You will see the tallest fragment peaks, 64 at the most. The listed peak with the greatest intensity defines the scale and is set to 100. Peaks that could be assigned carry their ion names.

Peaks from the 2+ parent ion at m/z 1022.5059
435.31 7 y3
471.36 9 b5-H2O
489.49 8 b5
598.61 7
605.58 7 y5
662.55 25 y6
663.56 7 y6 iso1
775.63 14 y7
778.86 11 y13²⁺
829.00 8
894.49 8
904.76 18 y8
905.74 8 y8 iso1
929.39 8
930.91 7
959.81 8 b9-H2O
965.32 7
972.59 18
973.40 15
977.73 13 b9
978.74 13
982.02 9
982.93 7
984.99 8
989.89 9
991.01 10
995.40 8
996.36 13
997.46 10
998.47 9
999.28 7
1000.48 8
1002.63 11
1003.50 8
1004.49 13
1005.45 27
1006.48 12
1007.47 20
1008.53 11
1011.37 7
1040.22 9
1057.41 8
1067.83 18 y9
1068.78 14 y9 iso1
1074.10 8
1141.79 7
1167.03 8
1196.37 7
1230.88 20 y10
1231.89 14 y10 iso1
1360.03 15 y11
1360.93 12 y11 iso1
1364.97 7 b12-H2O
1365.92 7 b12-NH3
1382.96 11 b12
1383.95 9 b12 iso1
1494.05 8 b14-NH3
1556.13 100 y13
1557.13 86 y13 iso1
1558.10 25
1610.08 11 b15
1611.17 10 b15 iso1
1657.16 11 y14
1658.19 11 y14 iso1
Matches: {"TSQATPVEYYELGAVM(ox)LR": "firm"}
PTMs: oxidation on M16 | Molecular formula: C90H142N22O30S | Monoisotopic mass: 2042.9983 Da | Precursor error: -0.5 ppm | Backbone bonds with an ion: 10 of 17 | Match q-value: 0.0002 | Organism: Selaginella moellendorffii | Observed mass: 2042.997 Da | Residues whose order the peaks leave open: T1-A4, P6-V7, A14-V15, M16-R18

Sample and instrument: The sample derives from Selaginella moellendorffii. The sample: run type: fraction series; material: green tissue; extract: native protein extract, size exclusion chromatography; fraction: SEC fraction 23. Digestion enzyme: trypsin. The mass spectrometer was Orbitrap Fusion Lumos. Fragments were measured at unit resolution, so match them within 0.5 m/z.